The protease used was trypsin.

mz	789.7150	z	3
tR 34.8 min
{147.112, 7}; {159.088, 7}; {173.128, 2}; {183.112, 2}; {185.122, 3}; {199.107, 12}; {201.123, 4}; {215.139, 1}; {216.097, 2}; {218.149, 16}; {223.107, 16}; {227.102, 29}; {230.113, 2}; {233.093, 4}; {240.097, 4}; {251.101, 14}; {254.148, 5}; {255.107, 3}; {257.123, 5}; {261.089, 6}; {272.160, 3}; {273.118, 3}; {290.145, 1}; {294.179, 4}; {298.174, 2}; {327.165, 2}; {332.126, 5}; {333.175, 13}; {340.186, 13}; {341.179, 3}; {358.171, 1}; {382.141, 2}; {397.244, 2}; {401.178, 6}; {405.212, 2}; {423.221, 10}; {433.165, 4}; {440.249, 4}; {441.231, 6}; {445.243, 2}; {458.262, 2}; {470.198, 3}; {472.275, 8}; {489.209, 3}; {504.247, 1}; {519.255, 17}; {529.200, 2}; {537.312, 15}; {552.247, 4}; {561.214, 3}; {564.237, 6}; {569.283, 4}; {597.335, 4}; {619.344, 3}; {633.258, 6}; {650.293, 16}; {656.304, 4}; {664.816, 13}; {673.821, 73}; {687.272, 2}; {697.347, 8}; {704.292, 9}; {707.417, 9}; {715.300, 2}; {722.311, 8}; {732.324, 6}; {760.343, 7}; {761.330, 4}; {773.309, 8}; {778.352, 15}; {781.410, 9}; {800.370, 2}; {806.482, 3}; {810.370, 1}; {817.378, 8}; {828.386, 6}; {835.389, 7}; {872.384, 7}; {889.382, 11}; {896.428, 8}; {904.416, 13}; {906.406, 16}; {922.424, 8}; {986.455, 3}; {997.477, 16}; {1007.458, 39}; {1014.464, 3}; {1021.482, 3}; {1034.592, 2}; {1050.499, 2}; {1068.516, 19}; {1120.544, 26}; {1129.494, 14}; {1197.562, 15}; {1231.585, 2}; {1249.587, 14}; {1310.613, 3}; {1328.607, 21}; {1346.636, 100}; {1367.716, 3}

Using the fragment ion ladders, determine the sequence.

At charge 3+, a precursor m/z of 789.7150 gives a neutral mass of 2366.123 Da.

y series, read from the C-terminus, beginning at water plus a proton (19.018):
y1 147.112: +128.094 = K
y2 218.149: +71.037 = A
y3 333.175: +115.026 = D
y4 519.255: +186.080 = W
y5 650.293: +131.038 = M
y6 778.352: +128.059 = Q
y7 906.406: +128.054 = Q
y8 1007.458: +101.052 = T
y9 1120.544: +113.086 = L/I
y10 1249.587: +129.043 = E
y11 1346.636: +97.049 = P
End of the y ladder to MH+: 1020.49 = residues left unassigned

From a start of one proton (1.007), the b ions read from the N-terminal end:
b ion 273.118: +272.111 = residues left unassigned
b ion 401.178: +128.060 = Q
b ion 564.237: +163.059 = Y
b ion 722.311: +158.074 = a gap that could be A + S, or G + T
b ion 835.389: +113.078 = L/I
b ion 922.424: +87.035 = S
b ion 1021.482: +99.058 = V

Sequence with mass gaps: {272.111}QY{158.074}LSVPELTQQMWDAK. L stands for leucine or isoleucine, which have the same mass.

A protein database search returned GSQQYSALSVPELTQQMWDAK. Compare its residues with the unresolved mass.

272.111 Da is GSQ, whose residues add up to 272.112.
158.074 Da is SA, whose residues add up to 158.069.
The peptide's calculated mass is 2366.121 Da.

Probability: 99%
Annotated peaks: y1+ (147.112); int PE-CO (199.107); y2-NH3+ (201.123); int LT (215.139); int SQ (216.097); y2+ (218.149); int PE (227.102); int TQ (230.113); int SAL-H2O (254.148); b3-H2O+ (255.107); int QQ (257.123); int SAL (272.160); b3+ (273.118); y3+ (333.175); int PEL (340.186); int TQQ (358.171); int LSVP (397.244); b4+ (401.178); int PELT (441.231); int TQQM (489.209); y4+ (519.255); int QMWD (561.214); b5+ (564.237); b6-H2O+ (633.258); y5+ (650.293); y11-H2O++ (664.816); y11++ (673.821); int PELTQQ (697.347); b7-H2O+ (704.292); b7+ (722.311); y6-H2O+ (760.343); y6-NH3+ (761.330); y6+ (778.352); b8-H2O+ (817.378); b8+ (835.389); y7-NH3+ (889.382); b9-H2O+ (904.416); y7+ (906.406); b9+ (922.424); y8+ (1007.458); b10+ (1021.482); y9+ (1120.544); y10-H2O+ (1231.585); y10+ (1249.587); y11+ (1346.636)
Probable second peptide in the scan: SYMEATDGTSIEFK [z=2] - b2+ (251.101); y2+ (294.179); b3+ (382.141); y3+ (423.221); y7+ (781.410); y8+ (896.428); y9+ (997.477); y10+ (1068.516); y11+ (1197.562); y12+ (1328.607)